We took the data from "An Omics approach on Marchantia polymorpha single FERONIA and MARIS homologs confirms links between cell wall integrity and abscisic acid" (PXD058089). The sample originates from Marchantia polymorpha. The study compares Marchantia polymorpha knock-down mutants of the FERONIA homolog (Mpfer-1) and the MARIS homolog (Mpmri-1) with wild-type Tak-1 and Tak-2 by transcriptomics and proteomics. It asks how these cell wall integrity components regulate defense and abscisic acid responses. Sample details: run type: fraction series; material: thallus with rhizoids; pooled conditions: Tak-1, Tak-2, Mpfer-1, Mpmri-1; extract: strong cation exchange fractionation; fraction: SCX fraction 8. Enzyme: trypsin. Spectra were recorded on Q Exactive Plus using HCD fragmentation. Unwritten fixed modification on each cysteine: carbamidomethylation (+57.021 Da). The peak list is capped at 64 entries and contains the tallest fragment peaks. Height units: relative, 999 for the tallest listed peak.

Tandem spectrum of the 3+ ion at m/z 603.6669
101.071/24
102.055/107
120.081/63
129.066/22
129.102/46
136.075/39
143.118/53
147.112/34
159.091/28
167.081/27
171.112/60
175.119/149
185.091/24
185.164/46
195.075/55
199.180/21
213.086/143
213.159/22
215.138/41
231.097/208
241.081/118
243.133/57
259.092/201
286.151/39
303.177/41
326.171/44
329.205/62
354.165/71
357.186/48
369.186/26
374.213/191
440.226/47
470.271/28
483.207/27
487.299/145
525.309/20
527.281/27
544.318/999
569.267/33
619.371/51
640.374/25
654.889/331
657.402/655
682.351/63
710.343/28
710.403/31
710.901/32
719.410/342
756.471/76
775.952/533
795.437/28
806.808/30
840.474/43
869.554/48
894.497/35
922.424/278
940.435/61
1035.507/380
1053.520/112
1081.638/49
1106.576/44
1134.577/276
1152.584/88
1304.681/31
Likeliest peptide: EELEARPDLVLGLAQR, 99%
PTMs: none
Formula: C78H133N23O26
Error: -0.2 ppm
Matched intensity: 91%
Backbone bonds with an ion: 14 of 15
Identified fragments:
175.119: y_1 +R
303.177: y_2 +Q
374.213: y_3 +A
487.299: y_4 +L
544.318: y_5 +G
657.402: y_6 +L
329.205: y_6 2+
756.471: y_7 +V
869.554: y_8 +L
1081.638: y_10 +PD
619.371: y_11 2+ +R
654.889: y_12 2+ +A
719.410: y_13 2+ +E
775.952: y_14 2+ +L
840.474: y_15 2+ +E
259.092: b_2 +EE
940.435: b_8
1053.520: b_9 +L
1152.584: b_10 +V
286.151: y_2-NH3
357.186: y_3-NH3
470.271: y_4-NH3
640.374: y_6-NH3
710.403: y_13-H2O 2+
710.901: y_13-NH3 2+
241.081: b_2-H2O
354.165: b_3-H2O
483.207: b_4-H2O
710.343: b_6-H2O
922.424: b_8-H2O
1035.507: b_9-H2O
1134.577: b_10-H2O
1304.681: b_12-H2O
102.055: a_1
231.097: a_2
143.118: internal-LG-CO
171.112: internal-LG
185.091: internal-PD-CO
185.164: internal-LV-CO
213.086: internal-PD
213.159: internal-LV
215.138: internal-EL-CO
243.133: internal-EL
326.171: internal-PDL
369.186: internal-RPD
440.226: internal-ARPD
101.071: Q immonium